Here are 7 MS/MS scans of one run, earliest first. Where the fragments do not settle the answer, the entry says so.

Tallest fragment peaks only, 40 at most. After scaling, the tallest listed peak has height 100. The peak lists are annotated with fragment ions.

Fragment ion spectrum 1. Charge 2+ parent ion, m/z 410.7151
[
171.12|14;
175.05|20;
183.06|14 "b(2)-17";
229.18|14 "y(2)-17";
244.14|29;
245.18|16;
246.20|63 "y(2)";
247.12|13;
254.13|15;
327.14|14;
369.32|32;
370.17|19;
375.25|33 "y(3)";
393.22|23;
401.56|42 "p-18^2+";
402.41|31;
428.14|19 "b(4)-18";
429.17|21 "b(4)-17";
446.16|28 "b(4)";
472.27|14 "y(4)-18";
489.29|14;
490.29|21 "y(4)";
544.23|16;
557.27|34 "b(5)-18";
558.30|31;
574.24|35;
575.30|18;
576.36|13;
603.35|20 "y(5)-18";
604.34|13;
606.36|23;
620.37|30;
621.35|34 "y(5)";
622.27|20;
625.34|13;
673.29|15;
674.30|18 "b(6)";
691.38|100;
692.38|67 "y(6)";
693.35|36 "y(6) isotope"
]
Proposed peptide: KAMN(+0.98)EVK
Est. probability: 90%
PTMs: deamidation on N4; Mass error: -0.5 ppm; Matched intensity: 46%

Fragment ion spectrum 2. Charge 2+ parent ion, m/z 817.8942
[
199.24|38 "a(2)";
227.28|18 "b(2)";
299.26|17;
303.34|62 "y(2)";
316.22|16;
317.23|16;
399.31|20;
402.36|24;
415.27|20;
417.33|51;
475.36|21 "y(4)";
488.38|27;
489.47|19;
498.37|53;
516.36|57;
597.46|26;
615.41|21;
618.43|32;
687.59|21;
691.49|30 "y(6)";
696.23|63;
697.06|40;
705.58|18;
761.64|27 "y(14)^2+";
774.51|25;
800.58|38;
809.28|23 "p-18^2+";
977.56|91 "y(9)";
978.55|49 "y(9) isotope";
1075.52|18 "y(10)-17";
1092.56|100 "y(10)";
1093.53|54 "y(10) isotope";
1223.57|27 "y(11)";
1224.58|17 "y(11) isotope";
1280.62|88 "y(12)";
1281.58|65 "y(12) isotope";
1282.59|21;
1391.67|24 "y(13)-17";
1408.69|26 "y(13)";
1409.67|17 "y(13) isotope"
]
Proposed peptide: ILQGMN(+0.98)GTQSEGDRK
Est. probability: 95%
Alternatives: ILQGMNGTQ(+0.98)SEGDRK, probability 5%
PTMs: deamidation on N6; Mass error: +0.5 ppm; Matched intensity: 56%

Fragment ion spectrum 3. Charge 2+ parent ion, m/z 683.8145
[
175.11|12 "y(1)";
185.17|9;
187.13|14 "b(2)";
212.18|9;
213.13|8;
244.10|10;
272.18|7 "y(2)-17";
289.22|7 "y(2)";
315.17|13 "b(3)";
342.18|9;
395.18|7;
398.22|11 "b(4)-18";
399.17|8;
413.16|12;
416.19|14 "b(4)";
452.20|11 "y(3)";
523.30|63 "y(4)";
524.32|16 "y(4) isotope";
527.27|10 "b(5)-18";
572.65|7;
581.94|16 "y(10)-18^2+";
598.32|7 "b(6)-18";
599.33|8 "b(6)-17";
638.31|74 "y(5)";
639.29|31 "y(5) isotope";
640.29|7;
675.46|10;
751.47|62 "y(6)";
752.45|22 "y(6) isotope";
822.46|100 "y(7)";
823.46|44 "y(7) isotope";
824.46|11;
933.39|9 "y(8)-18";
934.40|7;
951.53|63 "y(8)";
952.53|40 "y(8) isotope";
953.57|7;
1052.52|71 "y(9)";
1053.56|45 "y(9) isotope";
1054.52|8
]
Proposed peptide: ADQTEAIN(+0.98)AYNR
Est. probability: 95%
PTMs: deamidation on N8; Mass error: -1.2 ppm; Matched intensity: 85%

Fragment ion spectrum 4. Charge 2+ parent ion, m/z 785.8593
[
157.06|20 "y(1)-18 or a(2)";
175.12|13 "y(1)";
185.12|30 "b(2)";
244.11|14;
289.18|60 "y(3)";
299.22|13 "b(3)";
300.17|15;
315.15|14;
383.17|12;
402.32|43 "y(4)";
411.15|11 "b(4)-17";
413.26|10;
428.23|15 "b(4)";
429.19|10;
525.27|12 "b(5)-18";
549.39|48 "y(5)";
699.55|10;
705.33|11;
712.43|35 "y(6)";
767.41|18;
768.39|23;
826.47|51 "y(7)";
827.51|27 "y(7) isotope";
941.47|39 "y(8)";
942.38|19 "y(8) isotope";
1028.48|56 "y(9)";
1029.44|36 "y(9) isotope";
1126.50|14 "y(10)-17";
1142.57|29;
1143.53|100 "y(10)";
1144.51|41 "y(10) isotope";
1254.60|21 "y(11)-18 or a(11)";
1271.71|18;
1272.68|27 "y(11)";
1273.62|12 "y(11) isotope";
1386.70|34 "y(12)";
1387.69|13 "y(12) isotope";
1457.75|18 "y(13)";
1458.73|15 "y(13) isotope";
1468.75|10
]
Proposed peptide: IANEN(+0.98)SDNYFIGGR
Est. probability: 60%
Alternatives: IANENSDN(+0.98)YFIGGR, probability 30%

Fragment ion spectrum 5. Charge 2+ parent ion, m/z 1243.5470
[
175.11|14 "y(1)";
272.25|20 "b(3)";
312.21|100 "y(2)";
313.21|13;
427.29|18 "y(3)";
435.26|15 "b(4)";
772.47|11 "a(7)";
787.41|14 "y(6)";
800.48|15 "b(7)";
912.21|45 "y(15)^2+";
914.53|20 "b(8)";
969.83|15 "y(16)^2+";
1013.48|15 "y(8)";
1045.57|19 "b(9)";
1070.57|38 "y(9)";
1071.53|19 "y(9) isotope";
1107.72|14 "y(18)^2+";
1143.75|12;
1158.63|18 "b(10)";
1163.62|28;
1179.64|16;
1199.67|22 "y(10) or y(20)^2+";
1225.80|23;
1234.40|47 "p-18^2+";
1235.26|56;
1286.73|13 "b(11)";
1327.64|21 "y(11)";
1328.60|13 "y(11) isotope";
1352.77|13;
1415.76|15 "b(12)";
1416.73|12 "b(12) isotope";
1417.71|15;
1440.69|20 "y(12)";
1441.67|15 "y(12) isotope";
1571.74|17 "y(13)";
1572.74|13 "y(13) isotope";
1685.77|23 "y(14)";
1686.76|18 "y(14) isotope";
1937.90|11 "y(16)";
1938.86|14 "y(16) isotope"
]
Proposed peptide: SLAYIDHNMLQEGPENMDDHR as its M+1 isotope
Est. probability: 99%
PTMs: none; Matched intensity: 80%

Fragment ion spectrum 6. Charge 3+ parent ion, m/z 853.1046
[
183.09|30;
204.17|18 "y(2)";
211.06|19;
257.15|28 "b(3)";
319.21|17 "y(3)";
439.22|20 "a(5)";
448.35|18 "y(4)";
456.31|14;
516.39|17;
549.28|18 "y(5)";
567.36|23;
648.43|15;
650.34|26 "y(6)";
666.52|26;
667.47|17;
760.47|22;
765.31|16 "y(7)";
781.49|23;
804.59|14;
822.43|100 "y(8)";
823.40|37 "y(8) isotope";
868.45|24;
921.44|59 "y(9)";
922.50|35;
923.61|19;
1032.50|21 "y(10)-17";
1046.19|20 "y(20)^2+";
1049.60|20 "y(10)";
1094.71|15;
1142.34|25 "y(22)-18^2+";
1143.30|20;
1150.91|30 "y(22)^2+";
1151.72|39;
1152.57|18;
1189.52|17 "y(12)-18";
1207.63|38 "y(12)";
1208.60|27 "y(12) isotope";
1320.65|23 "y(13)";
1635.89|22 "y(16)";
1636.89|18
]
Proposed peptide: GAQPIIDKVN(+0.98)SILGTQVGDTTEDGK
Est. probability: 85%
PTMs: deamidation on N10; Mass error: +0.0 ppm; Matched intensity: 60%

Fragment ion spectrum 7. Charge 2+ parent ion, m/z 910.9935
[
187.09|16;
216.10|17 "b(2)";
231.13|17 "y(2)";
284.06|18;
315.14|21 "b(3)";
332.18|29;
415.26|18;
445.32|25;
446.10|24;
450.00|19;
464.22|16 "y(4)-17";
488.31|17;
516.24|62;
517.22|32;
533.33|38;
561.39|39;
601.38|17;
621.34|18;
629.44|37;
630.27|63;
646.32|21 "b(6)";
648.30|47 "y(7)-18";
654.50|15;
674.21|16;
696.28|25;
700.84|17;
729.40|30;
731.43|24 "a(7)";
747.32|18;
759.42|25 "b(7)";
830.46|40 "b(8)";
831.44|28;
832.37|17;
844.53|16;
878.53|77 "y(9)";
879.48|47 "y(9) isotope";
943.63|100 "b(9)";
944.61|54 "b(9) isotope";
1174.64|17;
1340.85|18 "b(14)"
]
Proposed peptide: SKVPAYLAIPDAGGYSVL
Est. probability: 90%
PTMs: none; Mass error: +0.2 ppm; Matched intensity: 44%

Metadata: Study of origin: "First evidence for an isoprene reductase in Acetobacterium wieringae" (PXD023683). Enzyme: trypsin. MS instrument: Orbitrap Fusion Lumos | fragmentation: HCD. MS2 resolution: low (0.5 m/z tolerance).